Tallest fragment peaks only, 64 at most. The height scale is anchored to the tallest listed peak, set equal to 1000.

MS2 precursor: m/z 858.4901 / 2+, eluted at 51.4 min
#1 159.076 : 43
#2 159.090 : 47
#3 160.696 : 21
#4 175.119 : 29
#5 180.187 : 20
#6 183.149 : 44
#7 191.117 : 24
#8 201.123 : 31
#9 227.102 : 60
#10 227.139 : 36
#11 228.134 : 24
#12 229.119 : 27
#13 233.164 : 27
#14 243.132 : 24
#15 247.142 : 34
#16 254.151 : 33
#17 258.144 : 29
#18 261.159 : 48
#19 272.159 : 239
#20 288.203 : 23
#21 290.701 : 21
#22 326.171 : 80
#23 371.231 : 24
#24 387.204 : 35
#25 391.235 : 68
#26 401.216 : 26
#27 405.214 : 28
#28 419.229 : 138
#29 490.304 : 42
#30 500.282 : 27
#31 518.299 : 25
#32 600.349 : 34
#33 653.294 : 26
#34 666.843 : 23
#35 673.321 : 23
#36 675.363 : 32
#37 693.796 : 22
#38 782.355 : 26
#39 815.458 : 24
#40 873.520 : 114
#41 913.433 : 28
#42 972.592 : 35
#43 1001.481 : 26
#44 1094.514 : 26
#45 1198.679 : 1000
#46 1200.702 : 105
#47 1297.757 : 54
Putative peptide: SALFVPEVPFEVLIR 99%
Calculated mass: 1714.9658 Da
Explained intensity: 74%
Bonds covered: 8 of 14
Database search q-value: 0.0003
Measured neutral mass: 1714.966 Da
Fragment annotation:
#1 159.076 : 43 "b2"
#2 159.090 : 47 "?"
#3 160.696 : 21 "?"
#4 175.119 : 29 "y1"
#5 180.187 : 20 "?"
#6 183.149 : 44 "?"
#7 191.117 : 24 "?"
#8 201.123 : 31 "internal EV-CO"
#9 227.102 : 60 "internal PE"
#10 227.139 : 36 "?"
#11 228.134 : 24 "?"
#12 229.119 : 27 "internal EV"
#13 233.164 : 27 "internal LF-CO"
#14 243.132 : 24 "?"
#15 247.142 : 34 "internal FV"
#16 254.151 : 33 "b3-H2O"
#17 258.144 : 29 "?"
#18 261.159 : 48 "internal LF"
#19 272.159 : 239 "b3"
#20 288.203 : 23 "y2"
#21 290.701 : 21 "?"
#22 326.171 : 80 "internal VPE"
#23 371.231 : 24 "?"
#24 387.204 : 35 "?"
#25 391.235 : 68 "a4"
#26 401.216 : 26 "b4-H2O"
#27 405.214 : 28 "?"
#28 419.229 : 138 "b4"
#29 490.304 : 42 "a5"
#30 500.282 : 27 "b5-H2O"
#31 518.299 : 25 "b5"
#32 600.349 : 34 "?"
#33 653.294 : 26 "?"
#34 666.843 : 23 "?"
#35 673.321 : 23 "?"
#36 675.363 : 32 "?"
#37 693.796 : 22 "?"
#38 782.355 : 26 "?"
#39 815.458 : 24 "?"
#40 873.520 : 114 "y7"
#41 913.433 : 28 "?"
#42 972.592 : 35 "y8"
#43 1001.481 : 26 "?"
#44 1094.514 : 26 "?"
#45 1198.679 : 1000 "y10"
#46 1200.702 : 105 "?"
#47 1297.757 : 54 "y11"

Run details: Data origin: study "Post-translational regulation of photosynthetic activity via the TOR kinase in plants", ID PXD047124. Species sampled: Nicotiana benthamiana. The sample: material: leaf; treatment: biotin labelling; time: 30 min; extract: streptavidin enrichment of biotinylated proteins. The digesting enzyme was trypsin. Mass spectrometer Q Exactive, fragmentation HCD.